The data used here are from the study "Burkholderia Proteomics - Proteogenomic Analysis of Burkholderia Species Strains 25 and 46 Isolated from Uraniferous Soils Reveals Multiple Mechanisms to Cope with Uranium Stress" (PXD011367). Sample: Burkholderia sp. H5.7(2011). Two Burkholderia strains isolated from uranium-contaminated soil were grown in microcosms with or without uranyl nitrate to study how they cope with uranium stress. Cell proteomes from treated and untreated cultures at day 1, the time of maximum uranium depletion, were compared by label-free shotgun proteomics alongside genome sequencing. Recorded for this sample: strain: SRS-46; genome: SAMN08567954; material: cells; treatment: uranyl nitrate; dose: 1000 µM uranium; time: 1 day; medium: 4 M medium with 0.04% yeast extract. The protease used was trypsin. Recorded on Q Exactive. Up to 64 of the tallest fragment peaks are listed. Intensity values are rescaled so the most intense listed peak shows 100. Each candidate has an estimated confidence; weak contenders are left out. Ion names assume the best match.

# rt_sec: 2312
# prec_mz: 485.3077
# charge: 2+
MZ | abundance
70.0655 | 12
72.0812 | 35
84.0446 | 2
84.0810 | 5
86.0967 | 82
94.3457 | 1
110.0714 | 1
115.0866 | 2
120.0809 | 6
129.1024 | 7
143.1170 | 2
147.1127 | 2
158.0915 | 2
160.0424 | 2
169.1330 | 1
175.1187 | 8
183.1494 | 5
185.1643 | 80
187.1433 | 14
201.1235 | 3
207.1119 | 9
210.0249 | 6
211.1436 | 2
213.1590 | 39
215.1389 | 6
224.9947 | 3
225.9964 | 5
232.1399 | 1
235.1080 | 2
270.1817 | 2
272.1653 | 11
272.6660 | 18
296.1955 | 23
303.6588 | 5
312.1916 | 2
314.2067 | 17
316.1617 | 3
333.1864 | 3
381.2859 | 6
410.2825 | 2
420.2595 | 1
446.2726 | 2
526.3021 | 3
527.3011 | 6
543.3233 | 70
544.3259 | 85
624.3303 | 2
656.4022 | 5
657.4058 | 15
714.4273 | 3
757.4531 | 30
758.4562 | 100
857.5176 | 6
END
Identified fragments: 70.07 -> immonium P; 72.08 -> immonium V; 86.10 -> immonium L/I; 158.09 -> y1-NH3; 175.12 -> y1; 183.15 -> internal LP-CO; 185.16 -> a2; 187.14 -> internal TL-CO; 201.12 -> internal VT; 211.14 -> internal LP; 213.16 -> b2; 215.14 -> internal TL; 232.14 -> y2; 272.17 -> y5++; 296.20 -> b3-H2O; 312.19 -> internal TLP; 314.21 -> b3; 316.16 -> y3-NH3; 333.19 -> y3; 446.27 -> y4; 526.30 -> y5-NH3; 543.32 -> y5; 656.40 -> y6; 757.45 -> y7
Hits:
1. LVTLPLTGR (0.99)
Modified residues: none | Chemical formula: C44H80N12O12 | Calculated mass: 968.6019 Da | Mass error: -1.0 ppm | Cleavages seen: 7 of 8 | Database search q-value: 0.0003 | Neutral mass: 968.601 Da | Order not shown by the fragments: L1-V2